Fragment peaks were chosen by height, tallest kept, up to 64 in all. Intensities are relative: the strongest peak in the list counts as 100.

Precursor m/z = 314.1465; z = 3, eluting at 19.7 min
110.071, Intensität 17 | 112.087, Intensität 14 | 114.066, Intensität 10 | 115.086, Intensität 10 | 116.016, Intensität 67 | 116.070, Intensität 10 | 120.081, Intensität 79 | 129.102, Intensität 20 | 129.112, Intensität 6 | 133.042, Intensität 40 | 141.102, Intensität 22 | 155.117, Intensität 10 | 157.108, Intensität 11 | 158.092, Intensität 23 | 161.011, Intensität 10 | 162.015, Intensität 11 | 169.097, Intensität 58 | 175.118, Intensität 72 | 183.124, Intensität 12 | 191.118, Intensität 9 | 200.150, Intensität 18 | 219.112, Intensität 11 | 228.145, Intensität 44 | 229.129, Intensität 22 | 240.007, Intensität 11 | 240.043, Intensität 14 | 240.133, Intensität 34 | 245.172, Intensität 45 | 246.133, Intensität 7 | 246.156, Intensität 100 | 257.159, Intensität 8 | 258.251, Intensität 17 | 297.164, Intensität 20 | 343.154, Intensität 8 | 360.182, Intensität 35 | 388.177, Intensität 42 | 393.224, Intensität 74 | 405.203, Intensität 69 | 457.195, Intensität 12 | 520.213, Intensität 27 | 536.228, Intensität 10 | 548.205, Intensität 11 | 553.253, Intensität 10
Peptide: RAC[Carbamidomethyl]C[Carbamidomethyl]FAR
Confidence: 99%
Lower-ranked matches: none close
PTMs: carbamidomethylation on C3 and carbamidomethylation on C4
Calculated monoisotopic mass: 939.4167 Da
Explained intensity: 57%
Bonds covered: 5 of 6
Source protein: Sarcoplasmic/endoplasmic reticulum calcium ATPase 1 (Atp2a1, Q8R429)
Position in protein: 672-678
Organism: Mus musculus
Neutral mass: 939.418 Da
Identified fragments:
110.071, Intensität 17 n/a | 112.087, Intensität 14 imm(R-NH3) | 114.066, Intensität 10 n/a | 115.086, Intensität 10 n/a | 116.016, Intensität 67 n/a | 116.070, Intensität 10 n/a | 120.081, Intensität 79 imm(F) | 129.102, Intensität 20 n/a | 129.112, Intensität 6 a1 | 133.042, Intensität 40 imm(C(cam)) | 141.102, Intensität 22 n/a | 155.117, Intensität 10 n/a | 157.108, Intensität 11 y1-H2O | 158.092, Intensität 23 y1-NH3 | 161.011, Intensität 10 n/a | 162.015, Intensität 11 n/a | 169.097, Intensität 58 n/a | 175.118, Intensität 72 y1 | 183.124, Intensität 12 n/a | 191.118, Intensität 9 internal FA-CO | 200.150, Intensität 18 a2 | 219.112, Intensität 11 internal FA | 228.145, Intensität 44 b2 | 229.129, Intensität 22 y2-NH3 | 240.007, Intensität 11 n/a | 240.043, Intensität 14 n/a | 240.133, Intensität 34 n/a | 245.172, Intensität 45 n/a | 246.133, Intensität 7 n/a | 246.156, Intensität 100 y2 | 257.159, Intensität 8 n/a | 258.251, Intensität 17 n/a | 297.164, Intensität 20 n/a | 343.154, Intensität 8 n/a | 360.182, Intensität 35 a3 | 388.177, Intensität 42 b3 | 393.224, Intensität 74 y3 | 405.203, Intensität 69 n/a | 457.195, Intensität 12 n/a | 520.213, Intensität 27 a4 | 536.228, Intensität 10 y4-NH3 | 548.205, Intensität 11 b4 | 553.253, Intensität 10 y4

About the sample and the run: The sample under study is from Mus musculus. Recorded for this sample: material: tibialis anterior muscle (pooled); extract: diGly (K-ε-GG) ubiquitin remnant peptide enrichment. The protease here was trypsin. Fragmentation by HCD; spectra measured on Orbitrap Fusion Lumos.